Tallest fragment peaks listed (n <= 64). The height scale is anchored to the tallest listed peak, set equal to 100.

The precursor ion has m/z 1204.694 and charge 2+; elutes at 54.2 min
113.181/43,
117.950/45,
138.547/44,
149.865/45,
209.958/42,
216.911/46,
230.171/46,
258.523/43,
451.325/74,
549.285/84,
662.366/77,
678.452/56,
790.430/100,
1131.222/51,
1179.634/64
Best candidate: (+304.21)-EDIQIQFLPDNINIK(+304.21) - very likely, 90%
Formula: C97[13C]14H180N22[15N]4O32 | Calculated mass: 2407.3608 Da | Intensity explained: 45% | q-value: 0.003 | From protein: NudC domain-containing protein 1 (Nudcd1, Q6PIP5) | Location: 299-313 | Taxon: Mus musculus | Neutral mass: 2407.373 Da | Stretches of unproven order: E1-D2, I5-I12, N13-I14
Matched peaks:
mz,ion
451.325,y1
678.452,y3
549.285,b2
662.366,b3
790.430,b4

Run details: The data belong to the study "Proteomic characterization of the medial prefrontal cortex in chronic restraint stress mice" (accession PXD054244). The sample was taken from Mus musculus. Sample conditions: material: medial prefrontal cortex. The protease here was trypsin. Which instrument? Orbitrap Fusion Lumos.